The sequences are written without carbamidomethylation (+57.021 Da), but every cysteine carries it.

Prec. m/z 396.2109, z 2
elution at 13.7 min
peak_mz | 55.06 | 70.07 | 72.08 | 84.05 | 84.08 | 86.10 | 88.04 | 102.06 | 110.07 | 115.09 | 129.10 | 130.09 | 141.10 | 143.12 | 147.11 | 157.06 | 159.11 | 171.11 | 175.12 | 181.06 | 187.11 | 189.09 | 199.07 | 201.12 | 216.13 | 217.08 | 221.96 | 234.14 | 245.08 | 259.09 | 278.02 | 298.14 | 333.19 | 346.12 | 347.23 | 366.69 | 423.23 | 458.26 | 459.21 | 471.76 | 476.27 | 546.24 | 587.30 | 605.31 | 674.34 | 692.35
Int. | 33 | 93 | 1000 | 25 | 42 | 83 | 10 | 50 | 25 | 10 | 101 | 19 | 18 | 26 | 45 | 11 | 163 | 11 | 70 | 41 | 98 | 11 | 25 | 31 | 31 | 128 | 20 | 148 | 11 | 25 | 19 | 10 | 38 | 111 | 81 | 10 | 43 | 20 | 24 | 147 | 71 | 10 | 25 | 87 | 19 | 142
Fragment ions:
147.11 y1 +K
234.14 y2 +S
347.23 y3 +L
476.27 y4 +E
605.31 y5 +E
692.35 y6 +S
187.11 b2 +VS
129.10 y1-18
130.09 y1-17
216.13 y2-18
458.26 y4-18
587.30 y5-18
674.34 y6-18
298.14 b3-18
159.11 a2
189.09 internal-SE-28
199.07 internal-SE-18
201.12 internal-LS
217.08 internal-SE
259.09 internal-EE
346.12 internal-SEE
459.21 internal-SEEL
72.08 imm V
84.05 imm E-18
84.08 imm K-17
86.10 imm L/I
102.06 imm E
Best hit: VSEELSK
Probability: 0.99
Modified residues: none
Formula: C33H58N8O14
Error: -0.0 ppm
Cleavages seen: 6 of 6
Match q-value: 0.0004

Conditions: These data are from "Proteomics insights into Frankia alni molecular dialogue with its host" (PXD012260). The sample was obtained from Frankia alni ACN14a. Recorded for this sample: strain: ACN14a. Enzyme used for proteolysis: trypsin. For these measurements the instrument was Q Exactive.